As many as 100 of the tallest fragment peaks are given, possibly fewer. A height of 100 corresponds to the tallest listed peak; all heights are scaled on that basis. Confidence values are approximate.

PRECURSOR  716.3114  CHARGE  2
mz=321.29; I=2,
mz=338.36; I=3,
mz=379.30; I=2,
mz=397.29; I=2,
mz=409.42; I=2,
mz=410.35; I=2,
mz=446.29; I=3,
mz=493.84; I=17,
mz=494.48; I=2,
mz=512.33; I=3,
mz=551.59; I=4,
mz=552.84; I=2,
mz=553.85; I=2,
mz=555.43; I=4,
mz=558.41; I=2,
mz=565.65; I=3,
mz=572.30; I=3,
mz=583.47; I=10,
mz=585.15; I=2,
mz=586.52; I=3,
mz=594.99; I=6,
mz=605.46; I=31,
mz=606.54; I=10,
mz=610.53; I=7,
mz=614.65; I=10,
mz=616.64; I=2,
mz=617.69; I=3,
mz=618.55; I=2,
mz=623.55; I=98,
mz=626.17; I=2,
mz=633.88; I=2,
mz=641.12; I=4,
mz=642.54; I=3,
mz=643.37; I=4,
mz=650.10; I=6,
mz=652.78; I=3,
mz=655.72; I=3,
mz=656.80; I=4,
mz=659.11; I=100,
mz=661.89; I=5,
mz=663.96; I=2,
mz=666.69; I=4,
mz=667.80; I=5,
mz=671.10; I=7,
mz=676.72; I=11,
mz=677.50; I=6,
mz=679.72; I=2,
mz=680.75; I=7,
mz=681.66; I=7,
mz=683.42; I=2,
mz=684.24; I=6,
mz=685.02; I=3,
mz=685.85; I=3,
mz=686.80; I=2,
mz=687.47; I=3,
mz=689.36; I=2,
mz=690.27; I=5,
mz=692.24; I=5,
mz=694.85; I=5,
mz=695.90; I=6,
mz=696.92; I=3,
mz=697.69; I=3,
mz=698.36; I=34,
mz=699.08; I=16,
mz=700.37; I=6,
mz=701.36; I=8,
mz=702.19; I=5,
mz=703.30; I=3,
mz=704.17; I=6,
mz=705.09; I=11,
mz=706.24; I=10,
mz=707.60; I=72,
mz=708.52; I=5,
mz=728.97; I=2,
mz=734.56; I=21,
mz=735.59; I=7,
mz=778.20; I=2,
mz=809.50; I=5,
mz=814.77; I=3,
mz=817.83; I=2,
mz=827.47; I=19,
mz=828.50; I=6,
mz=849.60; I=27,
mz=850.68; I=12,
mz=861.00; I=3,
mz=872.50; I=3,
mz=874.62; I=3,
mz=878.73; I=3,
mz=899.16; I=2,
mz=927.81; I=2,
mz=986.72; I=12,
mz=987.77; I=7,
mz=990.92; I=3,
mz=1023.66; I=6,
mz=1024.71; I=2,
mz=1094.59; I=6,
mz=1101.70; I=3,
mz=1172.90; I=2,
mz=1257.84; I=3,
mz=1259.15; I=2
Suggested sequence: ADGSDHDEPVAYR (very strong, 99%)
Modifications: none
Chemical formula: C59H86N18O24
Calculated monoisotopic mass: 1430.6062 Da
Explained intensity: 52%
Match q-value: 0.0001
Precursor neutral mass: 1430.608 Da
Residues the ladder does not order: A1-D2, G3-S4, P9-V10, Y12-R13
Ion assignments: y2-NH3 321.29 | y2 338.36 | y3 409.42 | b5 446.29 | y8^2+ 493.84 | a6 555.43 | b6 583.47 | y5 605.46 | y5 isotope 606.54 | y11-H2O^2+ 614.65 | y11^2+ 623.55 | b7 698.36 | parent-H2O^2+ 707.60 | y6 734.56 | y6 isotope 735.59 | b8-H2O 809.50 | b8 827.47 | b8 isotope 828.50 | y7 849.60 | y7 isotope 850.68 | y8 986.72 | y8 isotope 987.77 | b10 1023.66 | b10 isotope 1024.71 | b11 1094.59 | y9 1101.70

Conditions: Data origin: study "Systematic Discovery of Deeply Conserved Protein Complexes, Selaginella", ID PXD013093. Source organism: Selaginella moellendorffii. Experimental condition: run type: fraction series; material: green tissue; extract: native protein extract, size exclusion chromatography; fraction: SEC fraction 26. The proteins had been digested by trypsin. Run on Orbitrap Fusion Lumos. The fragment scans are low resolution (about ±0.5 m/z).